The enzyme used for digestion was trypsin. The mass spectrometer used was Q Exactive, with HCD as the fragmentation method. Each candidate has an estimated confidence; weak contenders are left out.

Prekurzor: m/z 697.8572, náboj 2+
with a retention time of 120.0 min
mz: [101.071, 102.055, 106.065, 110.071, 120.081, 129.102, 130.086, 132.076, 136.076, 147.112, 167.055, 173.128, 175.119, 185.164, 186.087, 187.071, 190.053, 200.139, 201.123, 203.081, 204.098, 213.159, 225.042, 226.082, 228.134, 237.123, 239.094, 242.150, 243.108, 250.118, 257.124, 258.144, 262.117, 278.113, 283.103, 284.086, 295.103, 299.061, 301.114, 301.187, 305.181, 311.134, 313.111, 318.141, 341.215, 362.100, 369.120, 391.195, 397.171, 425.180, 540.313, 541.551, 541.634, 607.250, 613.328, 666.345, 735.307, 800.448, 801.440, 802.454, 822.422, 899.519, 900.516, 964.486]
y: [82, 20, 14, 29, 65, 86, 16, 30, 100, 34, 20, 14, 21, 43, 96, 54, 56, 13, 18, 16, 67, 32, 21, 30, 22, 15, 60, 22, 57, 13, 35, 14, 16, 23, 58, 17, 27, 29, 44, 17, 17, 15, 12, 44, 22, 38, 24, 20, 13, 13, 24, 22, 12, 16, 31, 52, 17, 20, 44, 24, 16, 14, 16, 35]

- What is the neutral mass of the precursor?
  In daltons, 1393.700, from (m/z − 1.00728) × 2.

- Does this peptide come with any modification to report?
  Modifications to report: none.

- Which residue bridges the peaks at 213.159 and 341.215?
  The difference is 128.056, which corresponds to glutamine (Q), residue mass 128.059.

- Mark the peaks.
  204.098	y(2) +QG
318.141	y(3) +N
213.159	b(2) +VL
341.215	b(3) +Q
540.313	b(5) +QA
964.486	b(8) +FNY
186.087	y(2)-H2O
187.071	y(2)-NH3
301.114	y(3)-NH3
185.164	a(2)
391.195	internal NYL
425.180	internal FNY
101.071	Imm-Q
120.081	Imm-F
136.076	Imm-Y

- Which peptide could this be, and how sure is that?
  VLQQAFNYLNQG (confidence 99%)